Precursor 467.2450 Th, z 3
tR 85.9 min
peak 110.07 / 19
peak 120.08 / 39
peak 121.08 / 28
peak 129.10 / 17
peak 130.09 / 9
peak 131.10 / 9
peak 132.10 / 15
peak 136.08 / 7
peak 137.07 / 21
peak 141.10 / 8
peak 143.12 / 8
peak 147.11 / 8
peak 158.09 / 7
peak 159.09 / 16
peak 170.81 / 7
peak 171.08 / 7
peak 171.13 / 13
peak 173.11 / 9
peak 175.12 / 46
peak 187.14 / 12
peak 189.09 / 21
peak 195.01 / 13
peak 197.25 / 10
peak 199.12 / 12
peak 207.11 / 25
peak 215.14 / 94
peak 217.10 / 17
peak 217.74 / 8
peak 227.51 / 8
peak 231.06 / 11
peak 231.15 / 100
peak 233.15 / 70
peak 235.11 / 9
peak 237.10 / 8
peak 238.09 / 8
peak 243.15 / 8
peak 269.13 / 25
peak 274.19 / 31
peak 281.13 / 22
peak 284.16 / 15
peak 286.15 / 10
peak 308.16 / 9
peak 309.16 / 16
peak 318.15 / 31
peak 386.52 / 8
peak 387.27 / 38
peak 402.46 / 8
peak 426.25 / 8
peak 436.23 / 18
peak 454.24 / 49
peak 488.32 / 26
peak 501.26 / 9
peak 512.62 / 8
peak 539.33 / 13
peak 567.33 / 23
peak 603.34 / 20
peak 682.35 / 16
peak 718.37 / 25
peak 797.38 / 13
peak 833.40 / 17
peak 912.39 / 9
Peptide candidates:
1. ERPALDDDTLVR (high)
Mods: none; Cleavages seen: 9 of 11; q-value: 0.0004; Source protein: Tyrosine--tRNA ligase (LOC112279373, A9RBJ1)
Annotated peaks:
454.24: b(4)
175.12: y(1)
387.27: y(3)
274.19: y(2)
488.32: y(4)
269.13: b(2)-NH3
718.37: y(6)
567.33: b(5)
603.34: y(5)
436.23: b(4)-H2O
833.40: y(7)
682.35: b(6)
539.33: a(5)
797.38: b(7)
286.15: b(2)
426.25: a(4)
158.09: y(1)-NH3

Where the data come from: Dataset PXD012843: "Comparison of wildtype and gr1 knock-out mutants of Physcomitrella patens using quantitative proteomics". Source organism: Physcomitrium patens. Conditions of this sample: material: protonema; treatment: low light; mixed genotypes: wild type background (plastid roGFP2 sensor line) and gr1 knockout. enzyme=trypsin. The fragmentation method was HCD, and the measurements were made on Q Exactive.